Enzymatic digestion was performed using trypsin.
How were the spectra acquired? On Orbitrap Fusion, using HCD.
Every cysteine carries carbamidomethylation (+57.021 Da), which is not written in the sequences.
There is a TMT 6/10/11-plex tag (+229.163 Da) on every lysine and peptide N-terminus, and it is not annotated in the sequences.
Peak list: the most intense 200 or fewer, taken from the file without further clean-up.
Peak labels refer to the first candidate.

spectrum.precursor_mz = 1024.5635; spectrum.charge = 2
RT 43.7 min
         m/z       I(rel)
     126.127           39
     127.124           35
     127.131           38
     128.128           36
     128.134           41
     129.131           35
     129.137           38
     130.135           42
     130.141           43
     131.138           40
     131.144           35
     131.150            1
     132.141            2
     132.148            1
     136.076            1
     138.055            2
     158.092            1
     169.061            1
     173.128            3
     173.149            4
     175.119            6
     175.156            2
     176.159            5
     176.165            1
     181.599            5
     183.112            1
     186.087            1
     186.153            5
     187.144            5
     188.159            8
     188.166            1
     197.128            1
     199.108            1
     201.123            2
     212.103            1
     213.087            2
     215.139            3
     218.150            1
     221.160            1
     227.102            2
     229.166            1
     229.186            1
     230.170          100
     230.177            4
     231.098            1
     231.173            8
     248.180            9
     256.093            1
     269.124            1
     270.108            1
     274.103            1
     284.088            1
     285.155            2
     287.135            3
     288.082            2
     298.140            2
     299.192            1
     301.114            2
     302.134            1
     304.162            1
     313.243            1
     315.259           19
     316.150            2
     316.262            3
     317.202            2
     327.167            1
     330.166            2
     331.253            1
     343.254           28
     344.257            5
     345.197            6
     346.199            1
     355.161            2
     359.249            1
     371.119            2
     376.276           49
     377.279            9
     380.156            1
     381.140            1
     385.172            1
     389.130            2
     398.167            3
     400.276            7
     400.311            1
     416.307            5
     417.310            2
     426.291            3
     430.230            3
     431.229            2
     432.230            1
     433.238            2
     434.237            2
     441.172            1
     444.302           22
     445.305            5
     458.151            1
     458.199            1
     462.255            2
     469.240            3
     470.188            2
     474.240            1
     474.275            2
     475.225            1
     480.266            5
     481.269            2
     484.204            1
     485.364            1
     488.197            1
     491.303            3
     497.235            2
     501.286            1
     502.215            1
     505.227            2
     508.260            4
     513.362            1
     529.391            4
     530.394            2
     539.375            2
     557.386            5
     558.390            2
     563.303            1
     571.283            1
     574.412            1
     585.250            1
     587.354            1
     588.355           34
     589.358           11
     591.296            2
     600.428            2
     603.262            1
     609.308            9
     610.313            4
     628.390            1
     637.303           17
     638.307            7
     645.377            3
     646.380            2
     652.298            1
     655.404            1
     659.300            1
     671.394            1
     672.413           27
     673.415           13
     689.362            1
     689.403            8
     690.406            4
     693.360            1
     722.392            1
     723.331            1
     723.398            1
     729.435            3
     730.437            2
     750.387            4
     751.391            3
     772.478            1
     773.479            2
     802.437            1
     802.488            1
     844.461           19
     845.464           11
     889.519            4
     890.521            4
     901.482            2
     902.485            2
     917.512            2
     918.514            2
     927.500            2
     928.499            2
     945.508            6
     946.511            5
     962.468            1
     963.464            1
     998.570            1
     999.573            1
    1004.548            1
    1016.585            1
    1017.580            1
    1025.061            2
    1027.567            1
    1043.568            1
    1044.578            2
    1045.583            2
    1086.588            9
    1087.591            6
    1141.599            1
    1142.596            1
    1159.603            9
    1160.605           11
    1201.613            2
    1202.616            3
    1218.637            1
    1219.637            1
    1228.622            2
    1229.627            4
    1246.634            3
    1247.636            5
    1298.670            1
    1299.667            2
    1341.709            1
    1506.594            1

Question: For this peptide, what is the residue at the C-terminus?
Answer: K, lysine.

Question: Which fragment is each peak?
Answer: cleaved tag (230.17); y1 (376.28); reporter (130.14); reporter (130.14); reporter (128.13); reporter (131.14); reporter (126.13); reporter (127.13); reporter (129.14); reporter (128.13); reporter (131.14); reporter (127.12); reporter (129.13); y3 (588.36); b1 (343.25); b4 (672.41); b2 (444.30); a1 (315.26); b6 (844.46); b4 isotope (673.42); y3 isotope (589.36); b6 isotope (845.46); b9 isotope (1160.61); b9 (1159.60); y1 isotope (377.28); y8-NH3 (1086.59); y4 (689.40); cleaved tag isotope (231.17); y8-NH3 isotope (1087.59); b7 (945.51); b3 (557.39); b1 isotope (344.26); b7 isotope (946.51); b2 isotope (445.31); internal TL-CO (187.14); a2 (416.31); b10 isotope (1247.64); y4 isotope (690.41); a3 (529.39); y6 (889.52); y6 isotope (890.52); internal TL (215.14); y2 (491.30); b10 (1246.63); a1 isotope (316.26); b2-H2O (426.29); b5 (729.44); internal TV-CO (173.13); b3 isotope (558.39); a7 (917.51); internal DGDT (389.13); internal DTV-H2O (298.14); b8 isotope (1045.58); b10-H2O (1228.62); b7-H2O (927.50); b5 isotope (730.44); internal DGD (288.08); internal TLD (330.17); b3-H2O (539.38); reporter isotope (132.14); internal DTV (316.15); b8 (1044.58); a7 isotope (918.51); internal PD (213.09); a2 isotope (417.31); internal TV (201.12); a3 isotope (530.39); y2-NH3 (474.28); y1-NH3 (359.25); y5 (802.49); b9-H2O isotope (1142.60); a8 isotope (1017.58); a10 (1218.64); internal TP (199.11); a10 isotope (1219.64); y7 (1004.55); internal TL-H2O (197.13); a8 (1016.59); b9-H2O (1141.60); internal GDT-H2O (256.09); internal GDT (274.10); reporter (131.15); internal TV-H2O (183.11); y4-H2O (671.39); internal VDS (302.13); b11-H2O (1341.71); reporter isotope (132.15)

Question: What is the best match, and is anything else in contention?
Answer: LTLDGDTVDSITPDK
Conf.: 0.99

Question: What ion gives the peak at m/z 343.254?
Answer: That peak, m/z 343.254, is b1: the first residue (L), charge 1+.

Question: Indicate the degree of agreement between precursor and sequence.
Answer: The calculated m/z equals 1024.5618; accordingly, the error equals +1.7 ppm.